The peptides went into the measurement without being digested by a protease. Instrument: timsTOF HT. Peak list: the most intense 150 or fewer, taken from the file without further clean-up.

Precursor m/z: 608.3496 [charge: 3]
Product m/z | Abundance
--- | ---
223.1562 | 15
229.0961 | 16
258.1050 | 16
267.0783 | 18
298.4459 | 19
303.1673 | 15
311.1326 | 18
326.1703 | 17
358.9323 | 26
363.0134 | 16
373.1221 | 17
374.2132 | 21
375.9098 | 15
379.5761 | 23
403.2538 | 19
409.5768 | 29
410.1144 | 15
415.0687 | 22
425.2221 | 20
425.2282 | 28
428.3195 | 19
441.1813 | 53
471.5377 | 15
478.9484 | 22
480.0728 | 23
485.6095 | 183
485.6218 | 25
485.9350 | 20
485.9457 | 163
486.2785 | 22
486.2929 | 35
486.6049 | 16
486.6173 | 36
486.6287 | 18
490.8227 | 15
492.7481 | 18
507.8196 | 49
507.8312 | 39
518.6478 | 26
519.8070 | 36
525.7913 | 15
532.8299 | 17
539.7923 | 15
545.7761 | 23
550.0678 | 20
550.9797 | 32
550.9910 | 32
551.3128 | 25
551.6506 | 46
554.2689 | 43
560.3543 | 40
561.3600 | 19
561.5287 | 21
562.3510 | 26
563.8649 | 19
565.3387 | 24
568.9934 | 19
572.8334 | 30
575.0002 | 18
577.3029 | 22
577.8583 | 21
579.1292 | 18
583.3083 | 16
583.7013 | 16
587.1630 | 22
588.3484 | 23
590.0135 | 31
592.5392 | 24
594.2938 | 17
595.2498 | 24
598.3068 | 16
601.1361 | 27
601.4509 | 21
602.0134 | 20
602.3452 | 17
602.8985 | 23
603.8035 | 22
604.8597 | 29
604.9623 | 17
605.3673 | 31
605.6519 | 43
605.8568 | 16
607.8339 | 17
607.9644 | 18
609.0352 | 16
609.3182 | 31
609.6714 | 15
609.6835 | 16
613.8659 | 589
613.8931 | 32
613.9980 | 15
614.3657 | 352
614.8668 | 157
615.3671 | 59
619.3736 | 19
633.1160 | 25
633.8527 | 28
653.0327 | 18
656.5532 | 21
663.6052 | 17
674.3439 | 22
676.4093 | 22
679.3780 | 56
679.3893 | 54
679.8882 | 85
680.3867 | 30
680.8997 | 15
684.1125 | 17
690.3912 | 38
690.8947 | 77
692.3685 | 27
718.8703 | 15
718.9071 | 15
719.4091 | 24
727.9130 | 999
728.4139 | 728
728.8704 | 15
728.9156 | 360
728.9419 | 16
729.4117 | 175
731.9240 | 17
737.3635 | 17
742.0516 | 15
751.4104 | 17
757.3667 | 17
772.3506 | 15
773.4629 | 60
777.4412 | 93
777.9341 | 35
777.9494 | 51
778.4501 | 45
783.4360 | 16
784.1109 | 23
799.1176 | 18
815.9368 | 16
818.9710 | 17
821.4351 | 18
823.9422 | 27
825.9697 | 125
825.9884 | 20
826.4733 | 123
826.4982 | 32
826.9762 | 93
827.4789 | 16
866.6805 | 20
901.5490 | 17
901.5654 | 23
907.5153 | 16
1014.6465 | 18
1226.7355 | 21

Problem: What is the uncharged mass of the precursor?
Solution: 1822.027 Da, i.e. (m/z − 1.00728) × 3.

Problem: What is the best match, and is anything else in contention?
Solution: TAPVPMPDLKNVRSKIG (99%)

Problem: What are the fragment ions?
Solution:
m/z 326.1703: PDL internal
m/z 425.2221: PVPM internal
m/z 441.1813: PMPD internal
m/z 507.8196: y9++
m/z 525.7913: b10++
m/z 554.2689: PMPDL internal
m/z 560.3543: y5+
m/z 561.3600: y5+ isotope
m/z 565.3387: y10++
m/z 604.8597: y11-H2O++
m/z 613.8659: y11++
m/z 614.3657: y11++ isotope
m/z 614.8668: y11++ 2nd isotope
m/z 615.3671: y11++ 3rd isotope
m/z 679.3893: y12++
m/z 679.8882: y12++ isotope
m/z 680.3867: y12++ 2nd isotope
m/z 718.9071: y13-H2O++
m/z 719.4091: y13-NH3++
m/z 727.9130: y13++
m/z 728.4139: y13++ isotope
m/z 728.9156: y13++ 2nd isotope
m/z 729.4117: y13++ 3rd isotope
m/z 773.4629: y7+
m/z 777.4412: y14++
m/z 777.9494: y14++ isotope
m/z 778.4501: y14++ 2nd isotope
m/z 825.9697: y15++
m/z 826.4733: y15++ isotope
m/z 826.9762: y15++ 2nd isotope
m/z 827.4789: y15++ 3rd isotope
m/z 901.5654: y8+
m/z 1014.6465: y9+
m/z 1226.7355: y11+

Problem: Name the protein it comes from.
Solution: Microtubule-associated protein tau (Mapt, P10637), residues 537 to 553.

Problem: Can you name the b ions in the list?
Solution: b10.